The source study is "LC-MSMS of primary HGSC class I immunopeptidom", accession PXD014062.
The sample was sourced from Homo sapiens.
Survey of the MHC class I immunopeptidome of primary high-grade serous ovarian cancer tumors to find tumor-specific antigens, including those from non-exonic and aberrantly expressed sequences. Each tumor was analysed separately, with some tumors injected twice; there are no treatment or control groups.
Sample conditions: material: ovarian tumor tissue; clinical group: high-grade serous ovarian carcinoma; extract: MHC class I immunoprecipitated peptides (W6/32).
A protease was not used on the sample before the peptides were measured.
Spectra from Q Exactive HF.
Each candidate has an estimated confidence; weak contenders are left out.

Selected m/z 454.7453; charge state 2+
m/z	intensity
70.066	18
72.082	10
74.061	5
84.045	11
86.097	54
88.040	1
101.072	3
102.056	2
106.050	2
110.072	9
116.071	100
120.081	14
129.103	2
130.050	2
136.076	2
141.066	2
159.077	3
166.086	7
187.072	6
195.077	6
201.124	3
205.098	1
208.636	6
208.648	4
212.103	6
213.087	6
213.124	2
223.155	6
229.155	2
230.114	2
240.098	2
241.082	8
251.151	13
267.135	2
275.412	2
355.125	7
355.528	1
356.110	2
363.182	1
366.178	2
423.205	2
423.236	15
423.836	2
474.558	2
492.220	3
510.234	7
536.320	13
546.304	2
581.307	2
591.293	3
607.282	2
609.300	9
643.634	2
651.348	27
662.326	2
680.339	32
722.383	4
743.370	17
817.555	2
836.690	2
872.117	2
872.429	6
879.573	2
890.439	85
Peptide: VEHGSVALP
Posterior probability: 0.99
Alternative assignments: -
Mods: none | Calculated monoisotopic mass: 907.4763 Da | Bonds covered: 6 of 8 | From protein: Talin-1 (TLN1, Q9Y490) | Precursor neutral mass: 907.476 Da | Residues whose order the peaks leave open: V1-H3
Fragment assignments:
ion	m/z
y1	116.071
y2	229.155
b3	366.178
b4	423.205
b4 2+	212.103
b5	510.234
b6	609.300
b7	680.339
b5-H2O	492.220
b6-H2O	591.293
b7-H2O	662.326
a2	201.124
a6	581.307
immonium P	70.066
immonium V	72.082
immonium E-H2O	84.045
immonium L/I	86.097
immonium E	102.056
immonium H	110.072